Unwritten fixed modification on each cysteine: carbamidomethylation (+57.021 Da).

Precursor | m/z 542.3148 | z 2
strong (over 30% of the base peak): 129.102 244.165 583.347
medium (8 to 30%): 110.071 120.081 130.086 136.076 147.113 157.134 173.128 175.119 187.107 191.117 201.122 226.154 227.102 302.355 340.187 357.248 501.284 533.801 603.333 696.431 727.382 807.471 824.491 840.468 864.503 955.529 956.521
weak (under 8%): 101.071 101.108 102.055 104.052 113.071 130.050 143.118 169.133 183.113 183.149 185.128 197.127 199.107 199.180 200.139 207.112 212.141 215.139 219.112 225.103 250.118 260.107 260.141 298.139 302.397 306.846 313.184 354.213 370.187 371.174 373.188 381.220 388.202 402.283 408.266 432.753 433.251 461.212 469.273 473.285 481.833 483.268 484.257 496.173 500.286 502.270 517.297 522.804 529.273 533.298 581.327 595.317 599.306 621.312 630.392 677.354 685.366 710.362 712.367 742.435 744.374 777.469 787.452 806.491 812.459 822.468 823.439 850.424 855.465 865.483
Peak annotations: 147.113 y1 | 244.165 y2 | 357.248 y3 | 583.347 y5 | 696.431 y6 | 824.491 y7 | 955.529 y8 | 260.141 b2 | 388.202 b3 | 501.284 b4 | 727.382 b6 | 840.468 b7 | 129.102 y1-H2O | 130.086 y1-NH3 | 226.154 y2-H2O | 807.471 y7-NH3 | 370.187 b3-H2O | 371.174 b3-NH3 | 484.257 b4-NH3 | 710.362 b6-NH3 | 823.439 b7-NH3 | 101.108 a1 | 533.801 precursor-NH3^2+ | 199.107 internal-PE-CO | 227.102 internal-PE | 260.107 internal-MQ | 340.187 internal-LPE | 373.188 internal-MQL | 101.071 immonium Q | 102.055 immonium E | 104.052 immonium M
Shortlist:
* KMQLPELPK (confidence 99%)
Chemical formula: C49H86N12O13S | Mass error: -0.7 ppm | Explained intensity: 60% | Cleavages seen: 7 of 8 | From protein: Tyrosine-protein kinase JAK1 (JAK1, P23458) | Organism: Homo sapiens | Observed mass: 1082.615 Da | Order not fixed by the main ion series: P5-E6

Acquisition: Biological source: Homo sapiens. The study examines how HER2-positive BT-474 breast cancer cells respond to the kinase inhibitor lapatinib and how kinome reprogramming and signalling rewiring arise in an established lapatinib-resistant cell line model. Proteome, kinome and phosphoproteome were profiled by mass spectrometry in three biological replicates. Experimental condition: material: cultured breast cancer cells. Protein cleavage by trypsin. Spectra were acquired by HCD fragmentation.